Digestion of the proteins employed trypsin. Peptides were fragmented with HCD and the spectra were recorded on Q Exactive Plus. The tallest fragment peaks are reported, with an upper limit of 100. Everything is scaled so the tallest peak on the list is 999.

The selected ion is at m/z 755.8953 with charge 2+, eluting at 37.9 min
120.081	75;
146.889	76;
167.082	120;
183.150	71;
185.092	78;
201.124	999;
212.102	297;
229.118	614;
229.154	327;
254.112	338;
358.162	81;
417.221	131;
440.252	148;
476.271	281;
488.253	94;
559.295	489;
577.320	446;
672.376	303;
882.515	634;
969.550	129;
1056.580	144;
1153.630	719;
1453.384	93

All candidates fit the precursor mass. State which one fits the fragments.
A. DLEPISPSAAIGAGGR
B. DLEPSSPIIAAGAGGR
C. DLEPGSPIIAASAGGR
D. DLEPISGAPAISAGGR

Answer: B

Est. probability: 99%
Peaks accounted for: [(417.22, "y5"), (488.25, "y6"), (559.30, "y7"), (672.38, "y8"), (882.52, "y10"), (969.55, "y11"), (1056.58, "y12"), (1153.63, "y13"), (577.32, "y13 2+"), (229.12, "b2"), (358.16, "b3"), (476.27, "y11-H2O 2+"), (201.12, "a2"), (167.08, "int PS-H2O"), (185.09, "int PS")]